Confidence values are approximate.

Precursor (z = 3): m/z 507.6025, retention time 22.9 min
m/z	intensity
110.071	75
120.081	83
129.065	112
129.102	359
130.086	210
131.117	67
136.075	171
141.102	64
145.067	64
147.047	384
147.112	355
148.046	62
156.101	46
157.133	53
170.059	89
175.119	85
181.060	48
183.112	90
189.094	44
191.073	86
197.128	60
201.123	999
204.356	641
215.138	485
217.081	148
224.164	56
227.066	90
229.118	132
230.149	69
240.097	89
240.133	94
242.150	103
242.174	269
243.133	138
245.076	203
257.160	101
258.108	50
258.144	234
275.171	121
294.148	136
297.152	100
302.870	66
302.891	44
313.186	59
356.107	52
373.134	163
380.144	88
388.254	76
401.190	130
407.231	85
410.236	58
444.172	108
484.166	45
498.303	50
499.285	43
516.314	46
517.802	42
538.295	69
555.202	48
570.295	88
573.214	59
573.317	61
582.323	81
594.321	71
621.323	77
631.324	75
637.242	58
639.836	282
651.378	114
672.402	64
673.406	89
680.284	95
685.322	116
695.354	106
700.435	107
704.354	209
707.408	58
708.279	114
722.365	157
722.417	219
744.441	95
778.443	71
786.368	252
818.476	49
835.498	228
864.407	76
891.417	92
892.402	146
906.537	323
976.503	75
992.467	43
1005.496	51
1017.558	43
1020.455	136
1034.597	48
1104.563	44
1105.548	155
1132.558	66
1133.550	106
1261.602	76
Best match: no confident match

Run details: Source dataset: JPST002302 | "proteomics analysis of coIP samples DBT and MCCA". The sample was prepared from Mus musculus. Experimental condition: genotype: wild type; treatment: anti-MCCA antibody pull-down. The peptides come from proteins digested with trypsin. Fragmentation was carried out by HCD, with Q Exactive as the instrument.